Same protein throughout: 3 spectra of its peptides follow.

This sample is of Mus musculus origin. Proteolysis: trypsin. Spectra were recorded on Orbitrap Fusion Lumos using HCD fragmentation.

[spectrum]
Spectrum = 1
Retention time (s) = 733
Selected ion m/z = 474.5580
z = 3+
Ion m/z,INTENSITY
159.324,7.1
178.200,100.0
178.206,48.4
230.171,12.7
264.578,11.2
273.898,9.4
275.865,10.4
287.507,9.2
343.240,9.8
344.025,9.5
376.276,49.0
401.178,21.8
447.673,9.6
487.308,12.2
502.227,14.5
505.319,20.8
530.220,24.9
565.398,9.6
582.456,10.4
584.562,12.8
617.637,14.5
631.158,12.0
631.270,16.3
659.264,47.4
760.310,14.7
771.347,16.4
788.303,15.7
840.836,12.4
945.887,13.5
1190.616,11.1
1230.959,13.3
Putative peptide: RDEEEEEEK[+229.1629] [99%]
What each peak is: 376.276 (y1); 505.319 (y2); 401.178 (b3); 530.220 (b4); 659.264 (b5); 788.303 (b6); 487.308 (y2-H2O); 502.227 (a4); 631.270 (a5); 760.310 (a6); 230.171 (whole tag)

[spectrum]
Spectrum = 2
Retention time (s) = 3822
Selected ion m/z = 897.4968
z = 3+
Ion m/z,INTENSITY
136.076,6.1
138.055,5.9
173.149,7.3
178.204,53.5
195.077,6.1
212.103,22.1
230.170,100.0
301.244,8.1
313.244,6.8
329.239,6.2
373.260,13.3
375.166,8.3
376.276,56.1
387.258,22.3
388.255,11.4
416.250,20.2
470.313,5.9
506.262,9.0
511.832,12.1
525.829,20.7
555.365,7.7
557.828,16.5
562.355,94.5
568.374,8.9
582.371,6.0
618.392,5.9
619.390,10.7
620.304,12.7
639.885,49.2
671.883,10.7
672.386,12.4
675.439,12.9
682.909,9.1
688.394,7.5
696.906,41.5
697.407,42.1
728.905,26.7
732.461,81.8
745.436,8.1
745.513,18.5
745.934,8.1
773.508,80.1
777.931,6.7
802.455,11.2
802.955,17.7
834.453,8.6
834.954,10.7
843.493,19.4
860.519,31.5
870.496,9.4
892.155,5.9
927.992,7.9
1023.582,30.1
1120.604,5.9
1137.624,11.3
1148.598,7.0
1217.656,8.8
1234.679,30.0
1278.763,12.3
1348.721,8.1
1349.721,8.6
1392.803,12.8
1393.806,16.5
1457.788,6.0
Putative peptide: [+229.1629]-WK[+229.1629]PPM[+15.9949]IDNPNYQGIWK[+229.1629] [95%]
What each peak is: 376.276 (y1); 562.355 (y2); 675.439 (y3); 732.461 (y4); 860.519 (y5); 1023.582 (y6); 1137.624 (y7); 1234.679 (y8); 1348.721 (y9); 416.250 (b1); 773.508 (b2); 387.258 (b2++); 557.828 (b5++); 671.883 (b7++); 728.905 (b8++); 834.453 (b10++); 843.493 (y5-NH3); 1120.604 (y7-NH3); 1217.656 (y8-NH3); 1278.763 (b7-CH4SO); 1392.803 (b8-CH4SO); 388.255 (a1); 745.513 (a2); 212.103 (NP internal); 375.166 (PNY internal); 136.076 (imm Y); 230.170 (whole tag); 672.386 (b7++ M+1); 834.954 (b10++ M+1); 1349.721 (y9 M+1); 1393.806 (b8-CH4SO M+1)

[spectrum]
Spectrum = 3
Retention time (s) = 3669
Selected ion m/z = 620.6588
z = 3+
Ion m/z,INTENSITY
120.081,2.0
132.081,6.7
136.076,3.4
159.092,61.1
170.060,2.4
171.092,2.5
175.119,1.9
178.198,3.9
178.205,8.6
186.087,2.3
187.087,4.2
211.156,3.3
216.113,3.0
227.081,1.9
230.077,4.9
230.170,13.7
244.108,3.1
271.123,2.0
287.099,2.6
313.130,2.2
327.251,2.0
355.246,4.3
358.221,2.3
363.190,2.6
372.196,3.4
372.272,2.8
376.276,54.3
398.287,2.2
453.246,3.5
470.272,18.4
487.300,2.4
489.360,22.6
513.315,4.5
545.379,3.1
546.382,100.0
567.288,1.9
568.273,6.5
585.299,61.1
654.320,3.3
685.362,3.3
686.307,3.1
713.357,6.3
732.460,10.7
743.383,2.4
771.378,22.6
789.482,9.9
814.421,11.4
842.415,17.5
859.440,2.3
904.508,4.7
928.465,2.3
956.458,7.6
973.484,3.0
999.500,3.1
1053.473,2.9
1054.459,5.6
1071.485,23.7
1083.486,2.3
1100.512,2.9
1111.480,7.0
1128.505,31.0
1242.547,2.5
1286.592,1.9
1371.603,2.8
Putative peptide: RVVDDWANDGWGLK[+229.1629] [99%]
What each peak is: 376.276 (y1); 489.360 (y2); 546.382 (y3); 732.460 (y4); 789.482 (y5); 904.508 (y6); 355.246 (b3); 470.272 (b4); 585.299 (b5); 771.378 (b6); 842.415 (b7); 956.458 (b8); 1071.485 (b9); 1128.505 (b10); 1371.603 (b12); 686.307 (b12++); 358.221 (y4-NH3++); 120.081 (b2-NH3++); 453.246 (b4-NH3); 567.288 (b5-H2O); 568.273 (b5-NH3); 1053.473 (b9-H2O); 1054.459 (b9-NH3); 1111.480 (b10-NH3); 327.251 (a3); 743.383 (a6); 814.421 (a7); 928.465 (a8); 1100.512 (a10); 186.087 (AN internal); 216.113 (GW-CO internal); 230.077 (ND internal); 244.108 (GW internal); 287.099 (NDG internal); 159.092 (imm W); 230.170 (whole tag)

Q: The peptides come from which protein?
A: Calnexin (Canx, P35564).

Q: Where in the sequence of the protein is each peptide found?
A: WKPPMIDNPNYQGIWK (384-399), RVVDDWANDGWGLK (446-459), RDEEEEEEK (538-546).

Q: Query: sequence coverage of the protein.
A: Sequence coverage is 7% (39 of 591 residues).